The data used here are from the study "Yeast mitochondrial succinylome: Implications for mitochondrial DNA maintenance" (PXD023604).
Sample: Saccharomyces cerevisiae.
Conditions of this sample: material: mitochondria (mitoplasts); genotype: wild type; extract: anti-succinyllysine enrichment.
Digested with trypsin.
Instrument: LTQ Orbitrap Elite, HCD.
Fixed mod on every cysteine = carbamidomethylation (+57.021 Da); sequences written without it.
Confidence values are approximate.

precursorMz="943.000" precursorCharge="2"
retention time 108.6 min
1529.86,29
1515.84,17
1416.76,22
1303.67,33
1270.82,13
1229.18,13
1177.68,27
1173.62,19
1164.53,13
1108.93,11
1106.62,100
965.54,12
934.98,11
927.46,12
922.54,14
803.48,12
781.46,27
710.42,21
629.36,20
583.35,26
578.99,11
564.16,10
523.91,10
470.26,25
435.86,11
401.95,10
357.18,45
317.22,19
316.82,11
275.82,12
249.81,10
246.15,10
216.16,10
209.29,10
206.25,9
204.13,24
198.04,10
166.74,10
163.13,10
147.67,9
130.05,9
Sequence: K[Succinyl]QIIENAGEEGSVIIGK
Conf.: tentative, 40%
Competing matches: none in contention
Neutral mass: 1883.985 Da
Assigned peaks: y2 (204.13); y3 (317.22); b2 (357.18); b3 (470.26); b4 (583.35); y12 (1173.62)